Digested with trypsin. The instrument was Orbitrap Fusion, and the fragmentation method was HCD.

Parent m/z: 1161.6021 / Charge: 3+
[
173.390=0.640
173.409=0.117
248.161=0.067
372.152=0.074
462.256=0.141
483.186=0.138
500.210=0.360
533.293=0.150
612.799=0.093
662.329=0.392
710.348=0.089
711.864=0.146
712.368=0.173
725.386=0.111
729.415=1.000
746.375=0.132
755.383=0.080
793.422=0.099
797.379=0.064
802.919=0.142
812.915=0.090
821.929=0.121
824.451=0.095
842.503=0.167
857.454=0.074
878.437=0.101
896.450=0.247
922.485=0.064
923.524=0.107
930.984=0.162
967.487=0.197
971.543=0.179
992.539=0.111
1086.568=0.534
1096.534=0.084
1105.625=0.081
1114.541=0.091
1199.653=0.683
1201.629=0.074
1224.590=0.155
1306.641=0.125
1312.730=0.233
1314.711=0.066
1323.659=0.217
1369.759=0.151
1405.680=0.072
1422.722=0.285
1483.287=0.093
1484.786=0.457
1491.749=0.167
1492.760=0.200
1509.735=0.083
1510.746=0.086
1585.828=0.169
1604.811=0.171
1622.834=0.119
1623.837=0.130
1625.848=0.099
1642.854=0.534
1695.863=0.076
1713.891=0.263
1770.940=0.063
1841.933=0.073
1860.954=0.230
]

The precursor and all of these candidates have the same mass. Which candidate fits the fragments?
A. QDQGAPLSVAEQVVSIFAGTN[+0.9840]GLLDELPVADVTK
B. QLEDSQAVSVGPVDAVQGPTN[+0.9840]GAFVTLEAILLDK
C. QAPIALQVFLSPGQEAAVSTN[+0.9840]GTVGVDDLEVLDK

The answer is A.

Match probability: 98%
Peak identities:
729.415  y7
1199.653  y11
1086.568  y10
1642.854  y16
1484.786  y14
500.210  b5
1422.722  b14
1713.891  y17
896.450  b9
1312.730  y12
1860.954  y18
1323.659  b13
1492.760  b15-H2O+i
967.487  b10
971.543  y9
1585.828  y15
1491.749  b15-H2O
842.503  y8
930.984  y18^2
1224.590  b12
1369.759  y13
533.293  y5
462.256  y4
483.186  b5-NH3
1623.837  b16+i
1306.641  b13-NH3
821.929  y16^2
1622.834  b16
878.437  b9-H2O
793.422  y15^2
1483.287  y29-H2O^2
710.348  b7
1096.534  b11
1695.863  y17-H2O
857.454  y17^2
372.152  b3
248.161  y2
797.379  b8